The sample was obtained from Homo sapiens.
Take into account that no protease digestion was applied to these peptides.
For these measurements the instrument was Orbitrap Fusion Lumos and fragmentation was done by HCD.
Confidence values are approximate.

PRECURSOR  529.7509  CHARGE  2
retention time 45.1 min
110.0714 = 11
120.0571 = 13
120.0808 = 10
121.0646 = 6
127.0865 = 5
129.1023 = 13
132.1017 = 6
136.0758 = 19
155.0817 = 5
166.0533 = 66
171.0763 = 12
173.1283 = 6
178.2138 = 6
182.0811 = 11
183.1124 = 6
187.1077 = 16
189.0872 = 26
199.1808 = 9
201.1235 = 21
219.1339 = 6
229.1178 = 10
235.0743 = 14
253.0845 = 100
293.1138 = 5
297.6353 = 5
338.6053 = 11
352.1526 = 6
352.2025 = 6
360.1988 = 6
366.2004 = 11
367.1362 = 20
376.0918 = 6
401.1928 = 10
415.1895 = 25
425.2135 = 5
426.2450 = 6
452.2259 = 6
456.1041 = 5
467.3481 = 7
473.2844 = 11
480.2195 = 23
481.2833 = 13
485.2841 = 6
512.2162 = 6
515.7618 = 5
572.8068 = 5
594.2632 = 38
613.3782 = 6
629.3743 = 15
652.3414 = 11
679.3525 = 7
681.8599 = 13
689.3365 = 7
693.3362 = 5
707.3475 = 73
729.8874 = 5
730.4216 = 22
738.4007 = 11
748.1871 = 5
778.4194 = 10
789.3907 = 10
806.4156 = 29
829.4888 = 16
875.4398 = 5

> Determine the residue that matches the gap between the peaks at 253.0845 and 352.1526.
The separation is 99.0681, consistent with valine (V) at residue mass 99.0684.

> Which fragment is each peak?
166.0533 y1
253.0845 y2
352.1526 y3
367.1362 b3
480.2195 b4
594.2632 b5
297.6353 b5(2+)
707.3475 b6
806.4156 b7
189.0872 y2-64
235.0743 y2-18
689.3365 b6-18
789.3907 b7-17
875.4398 b8-18
452.2259 a4
679.3525 a6
778.4194 a7
187.1077 int(VS)
110.0714 Imm-H

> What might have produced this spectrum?
DHNINLVSM[+15.9949]
ID confidence: probable, 95%
Looks chimeric with: EVVTGVIGQR (2+), giving b2 229.1178, y3 360.1988, y4 473.2844, y6 629.3743, y7 730.4216, y8 829.4888